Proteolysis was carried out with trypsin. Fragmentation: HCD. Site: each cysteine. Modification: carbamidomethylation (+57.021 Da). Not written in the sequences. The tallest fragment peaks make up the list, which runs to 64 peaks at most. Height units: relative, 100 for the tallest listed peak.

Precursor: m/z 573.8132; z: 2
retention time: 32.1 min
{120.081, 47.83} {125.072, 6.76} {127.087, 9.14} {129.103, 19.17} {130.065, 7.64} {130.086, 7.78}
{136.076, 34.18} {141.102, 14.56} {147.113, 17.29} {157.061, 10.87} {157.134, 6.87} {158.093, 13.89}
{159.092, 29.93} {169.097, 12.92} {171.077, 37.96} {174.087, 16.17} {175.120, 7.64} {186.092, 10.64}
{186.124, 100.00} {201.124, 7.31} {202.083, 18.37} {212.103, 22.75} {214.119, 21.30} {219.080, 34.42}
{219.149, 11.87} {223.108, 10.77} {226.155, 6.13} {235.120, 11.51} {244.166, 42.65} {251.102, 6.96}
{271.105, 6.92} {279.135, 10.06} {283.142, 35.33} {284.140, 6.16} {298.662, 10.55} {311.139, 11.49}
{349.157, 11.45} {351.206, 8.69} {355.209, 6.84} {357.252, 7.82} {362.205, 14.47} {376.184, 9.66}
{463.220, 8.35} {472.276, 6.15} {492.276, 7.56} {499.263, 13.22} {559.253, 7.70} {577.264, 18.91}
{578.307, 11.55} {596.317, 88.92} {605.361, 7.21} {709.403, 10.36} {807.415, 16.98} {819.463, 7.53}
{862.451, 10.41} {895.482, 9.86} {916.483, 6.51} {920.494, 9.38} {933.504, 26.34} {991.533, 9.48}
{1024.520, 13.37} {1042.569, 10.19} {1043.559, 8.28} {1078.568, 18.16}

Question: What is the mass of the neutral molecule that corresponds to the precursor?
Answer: Multiplying (m/z − 1.00728) by 2 gives a neutral mass of 1145.612 Da.

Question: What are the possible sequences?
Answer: NVNSFLDIPK
Confidence in the match: very high, 99%
Other candidates: none

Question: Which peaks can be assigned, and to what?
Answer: 186.124 a2, 120.081 Imm-F, 244.166 y2, 933.504 y8, 214.119 b2, 129.103 y1-H2O, 147.113 y1, 311.139 b3-NH3, 463.220 int(SFLD), 357.252 y3, 130.086 y1-NH3, 819.463 y7, 916.483 y8-NH3, 472.276 y4, 226.155 y2-H2O
Looks chimeric with: NSSYFVEWIPHNTK/3 at m/z 574.62, with 202.083 b2, 362.205 y3, 499.263 y4, 596.317 y5, 709.403 y6, 895.482 y7, 1024.520 y8